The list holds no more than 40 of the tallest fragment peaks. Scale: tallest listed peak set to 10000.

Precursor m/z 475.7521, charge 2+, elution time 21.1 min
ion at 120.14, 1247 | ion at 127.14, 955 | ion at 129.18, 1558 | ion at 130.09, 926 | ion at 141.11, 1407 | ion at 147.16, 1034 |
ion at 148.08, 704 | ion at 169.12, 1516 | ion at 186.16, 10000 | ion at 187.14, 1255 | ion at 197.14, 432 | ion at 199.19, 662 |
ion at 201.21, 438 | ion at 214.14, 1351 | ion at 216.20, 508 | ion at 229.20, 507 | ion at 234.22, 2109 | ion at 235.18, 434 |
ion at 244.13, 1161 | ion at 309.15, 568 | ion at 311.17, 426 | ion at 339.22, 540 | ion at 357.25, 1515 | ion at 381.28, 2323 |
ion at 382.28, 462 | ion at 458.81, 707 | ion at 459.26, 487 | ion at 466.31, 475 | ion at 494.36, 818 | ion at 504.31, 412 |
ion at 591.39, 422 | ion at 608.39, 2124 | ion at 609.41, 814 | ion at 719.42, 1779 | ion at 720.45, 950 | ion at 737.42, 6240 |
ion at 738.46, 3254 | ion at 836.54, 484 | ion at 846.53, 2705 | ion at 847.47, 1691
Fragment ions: {"y1": 147.16, "y2": 234.22, "y3": 381.28, "y4": 494.36, "y5": 608.39, "y6": 737.42, "y7": 836.54, "b2": 214.14, "y1-H2O": 129.18, "y2-H2O": 216.20, "y5-NH3": 591.39, "y6-H2O": 719.42, "b2-NH3": 197.14, "a2": 186.16, "immonium F": 120.14, "y3 iso1": 382.28, "y5 iso1": 609.41, "y6-H2O iso1": 720.45, "y6 iso1": 738.46}
Suggested sequence: NVENLFSK
Posterior probability: 0.99
PTMs: none | Precursor error: +2.9 ppm | Share of listed intensity explained: 66% | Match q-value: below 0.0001 | Organism: Nitrosopumilus maritimus | Neutral mass: 949.490 Da

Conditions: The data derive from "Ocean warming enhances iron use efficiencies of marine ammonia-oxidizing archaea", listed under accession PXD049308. Taxonomy: Nitrosopumilus maritimus SCM1. The proteins had been digested by trypsin. Measurements were performed with Orbitrap Fusion as the instrument. Expect fragment mass errors of up to 0.5 m/z.